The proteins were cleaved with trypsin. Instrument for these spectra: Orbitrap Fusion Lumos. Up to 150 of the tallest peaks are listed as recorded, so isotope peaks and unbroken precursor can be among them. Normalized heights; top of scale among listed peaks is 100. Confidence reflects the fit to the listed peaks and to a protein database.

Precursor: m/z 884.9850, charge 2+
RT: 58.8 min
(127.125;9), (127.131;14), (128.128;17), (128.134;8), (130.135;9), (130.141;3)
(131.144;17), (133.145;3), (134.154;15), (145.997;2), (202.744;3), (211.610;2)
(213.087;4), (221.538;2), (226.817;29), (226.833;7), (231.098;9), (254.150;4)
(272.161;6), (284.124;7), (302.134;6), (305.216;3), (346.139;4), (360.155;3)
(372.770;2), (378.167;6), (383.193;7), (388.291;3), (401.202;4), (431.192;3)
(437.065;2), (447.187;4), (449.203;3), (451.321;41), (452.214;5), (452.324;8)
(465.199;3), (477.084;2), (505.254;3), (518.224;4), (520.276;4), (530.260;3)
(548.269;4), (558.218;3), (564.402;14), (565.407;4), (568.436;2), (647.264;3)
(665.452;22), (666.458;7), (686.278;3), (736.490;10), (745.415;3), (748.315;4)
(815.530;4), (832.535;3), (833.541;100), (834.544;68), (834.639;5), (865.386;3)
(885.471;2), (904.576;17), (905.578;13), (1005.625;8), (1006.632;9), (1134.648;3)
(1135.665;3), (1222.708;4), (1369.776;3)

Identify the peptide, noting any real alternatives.
VATEFSETAPATLK[TMTpro], 99%

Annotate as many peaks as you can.
127.13 [reporter ion], 127.13 [reporter ion], 128.13 [reporter ion], 128.13 [reporter ion], 130.14 [reporter ion], 130.14 [reporter ion], 131.14 [reporter ion], 133.15 [reporter ion], 134.15 [reporter ion], 213.09 [int. TE-H2O], 231.10 [int. TE], 254.15 [b3-H2O], 272.16 [b3], 284.12 [int. ATE-H2O], 302.13 [int. ATE], 305.22 [tag ion], 360.16 [int. TEF-H2O], 378.17 [int. TEF], 383.19 [b4-H2O], 401.20 [b4], 449.20 [int. ATEF], 451.32 [y1], 452.32 [y1 iso1], 465.20 [int. TEFS], 520.28 [a5], 530.26 [b5-H2O], 548.27 [b5], 564.40 [y2], 565.41 [y2 iso1], 665.45 [y3], 666.46 [y3 iso1], 736.49 [y4], 815.53 [y5-H2O], 833.54 [y5], 834.54 [y5 iso1], 865.39 [b8], 904.58 [y6], 905.58 [y6 iso1], 1005.63 [y7], 1006.63 [y7 iso1], 1134.65 [y8]

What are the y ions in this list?
y1, y2, y3, y4, y5, y6, y7 and y8.

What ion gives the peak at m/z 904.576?
m/z 904.576 is due to y6, that is, the last 6 residues (APATLK), charge 1+.

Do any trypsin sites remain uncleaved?
The peptide contains none.